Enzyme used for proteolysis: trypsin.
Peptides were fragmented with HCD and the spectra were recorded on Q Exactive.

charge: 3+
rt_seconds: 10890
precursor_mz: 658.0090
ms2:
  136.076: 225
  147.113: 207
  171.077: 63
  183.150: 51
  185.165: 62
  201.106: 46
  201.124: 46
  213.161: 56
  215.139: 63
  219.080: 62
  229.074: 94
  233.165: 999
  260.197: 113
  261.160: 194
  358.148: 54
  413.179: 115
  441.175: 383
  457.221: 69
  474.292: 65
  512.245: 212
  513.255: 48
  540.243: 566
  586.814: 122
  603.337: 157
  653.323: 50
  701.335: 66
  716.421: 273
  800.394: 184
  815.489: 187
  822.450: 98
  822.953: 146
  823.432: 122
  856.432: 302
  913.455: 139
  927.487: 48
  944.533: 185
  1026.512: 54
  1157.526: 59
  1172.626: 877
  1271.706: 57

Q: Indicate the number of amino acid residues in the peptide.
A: 17 residues long.

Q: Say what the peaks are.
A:
* 147.113 = y1
* 185.165 = int(VI-CO)
* 201.124 = int(IS)
* 213.161 = int(VI)
* 233.165 = a2
* 260.197 = y2
* 261.160 = b2
* 441.175 = int(SSEH)
* 474.292 = y4
* 586.814 = y10++
* 603.337 = y5
* 716.421 = y6
* 800.394 = b7
* 815.489 = y7
* 856.432 = y15++
* 913.455 = b16++
* 944.533 = y8
* 1157.526 = b10
* 1172.626 = y10
* 1271.706 = y11

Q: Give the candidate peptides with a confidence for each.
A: FISSEHVPMEVIEN(deam)VIK
Match probability: 95%

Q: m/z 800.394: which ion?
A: For m/z 800.394, the assignment is b7: the first 7 residues (FISSEHV), charge 1+.

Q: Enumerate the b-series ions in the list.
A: b2, b7, b10 and b16.

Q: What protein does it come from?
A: Iodotyrosine deiodinase 1 (Iyd, Q9DCX8), residues 101 to 117.

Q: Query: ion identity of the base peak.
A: The peak at m/z 233.165 is the ion a2, which here means the first 2 residues (FI), charge 1+, minus CO.